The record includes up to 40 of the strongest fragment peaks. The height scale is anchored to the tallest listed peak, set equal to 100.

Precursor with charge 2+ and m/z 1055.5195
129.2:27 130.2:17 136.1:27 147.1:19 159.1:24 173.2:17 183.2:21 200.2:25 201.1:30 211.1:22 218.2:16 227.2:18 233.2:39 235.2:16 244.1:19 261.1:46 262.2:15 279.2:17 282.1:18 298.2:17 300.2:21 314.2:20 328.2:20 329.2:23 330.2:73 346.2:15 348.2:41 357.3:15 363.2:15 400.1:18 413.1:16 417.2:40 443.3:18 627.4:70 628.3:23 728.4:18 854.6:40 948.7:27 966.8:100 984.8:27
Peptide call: LFSLLSDC[Carbamidomethyl]MWETPIAQAK (90%)
Modified residues: carbamidomethylation on C8
Theoretical neutral mass: 2109.0275 Da
Precursor mass error: -1.4 ppm
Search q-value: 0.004
Taxon: Homo sapiens
Ion assignments:
* 330.2 = b3-H2O+
* 627.4 = y6+
* 261.1 = b2+
* 348.2 = b3+
* 417.2 = y4+
* 233.2 = a2+
* 201.1 = y2-NH3+
* 129.2 = y1-H2O+
* 159.1 = imm(W)
* 329.2 = y3-NH3+
* 628.3 = y6+ 13C
* 328.2 = y3-H2O+
* 147.1 = y1+
* 443.3 = b4-H2O+
* 728.4 = y7+
* 400.1 = y4-NH3+
* 218.2 = y2+
* 346.2 = y3+

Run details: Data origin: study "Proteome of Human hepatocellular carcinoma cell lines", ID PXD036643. The sample was taken from Homo sapiens. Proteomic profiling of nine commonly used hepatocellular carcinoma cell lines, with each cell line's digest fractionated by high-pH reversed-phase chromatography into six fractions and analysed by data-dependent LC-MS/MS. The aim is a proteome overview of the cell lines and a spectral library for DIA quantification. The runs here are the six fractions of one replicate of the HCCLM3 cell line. Sample details: run type: fraction series; strain: HCCLM3; material: cultured cells; health: hepatocellular carcinoma; medium: DMEM with 10% fetal bovine serum; extract: whole-cell lysate tryptic peptides, high-pH reversed-phase fractionated; fraction: 1. Protease for the digest: trypsin. The spectra come from Q Exactive HF, and fragmentation was by HCD. MS2 resolution: low (0.5 m/z tolerance).